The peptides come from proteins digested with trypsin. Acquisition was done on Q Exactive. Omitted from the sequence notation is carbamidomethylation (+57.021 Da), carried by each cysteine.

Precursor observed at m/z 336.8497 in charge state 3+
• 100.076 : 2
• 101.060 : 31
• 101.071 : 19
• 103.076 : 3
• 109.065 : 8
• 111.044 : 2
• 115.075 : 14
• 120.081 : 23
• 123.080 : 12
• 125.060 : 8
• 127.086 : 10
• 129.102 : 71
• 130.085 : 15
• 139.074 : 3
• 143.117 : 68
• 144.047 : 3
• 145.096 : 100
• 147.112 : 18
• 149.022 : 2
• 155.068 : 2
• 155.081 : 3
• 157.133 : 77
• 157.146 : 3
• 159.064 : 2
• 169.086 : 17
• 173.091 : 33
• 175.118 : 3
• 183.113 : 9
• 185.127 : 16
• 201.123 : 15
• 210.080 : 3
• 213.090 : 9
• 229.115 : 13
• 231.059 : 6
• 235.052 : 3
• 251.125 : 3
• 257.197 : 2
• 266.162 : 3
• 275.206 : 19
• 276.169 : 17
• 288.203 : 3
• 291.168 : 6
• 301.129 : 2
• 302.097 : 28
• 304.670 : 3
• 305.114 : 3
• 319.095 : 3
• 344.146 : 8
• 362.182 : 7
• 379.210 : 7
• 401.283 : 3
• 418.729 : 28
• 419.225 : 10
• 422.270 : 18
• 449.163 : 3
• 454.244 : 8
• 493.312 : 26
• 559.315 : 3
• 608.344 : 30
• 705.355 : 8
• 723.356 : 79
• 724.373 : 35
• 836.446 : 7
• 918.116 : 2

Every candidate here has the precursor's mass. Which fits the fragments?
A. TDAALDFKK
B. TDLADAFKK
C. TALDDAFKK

Select C (TALDDAFKK). Matched b and y ions: 4 for A, 7 for B and 12 for C.

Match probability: 99%
Peak identities: 145.096 [a2+]; 723.356 [y6+]; 157.133 [int. AL-CO]; 129.102 [y1-H2O+]; 173.091 [b2+]; 608.344 [y5+]; 302.097 [int. DDA]; 418.729 [y7++]; 493.312 [y4+]; 120.081 [imm(F)]; 275.206 [y2+]; 422.270 [y3+]; 147.112 [y1+]; 276.169 [int. FK]; 185.127 [int. AL]; 130.085 [y1-NH3+]; 201.123 [int. LD-CO]; 229.115 [int. LD]; 454.244 [y8++]; 705.355 [y6-H2O+]; 362.182 [y6++]; 836.446 [y7+]; 231.059 [int. DD]; 449.163 [int. DDAF]; 304.670 [y5++]; 155.081 [b2-H2O+]; 257.197 [y2-H2O+]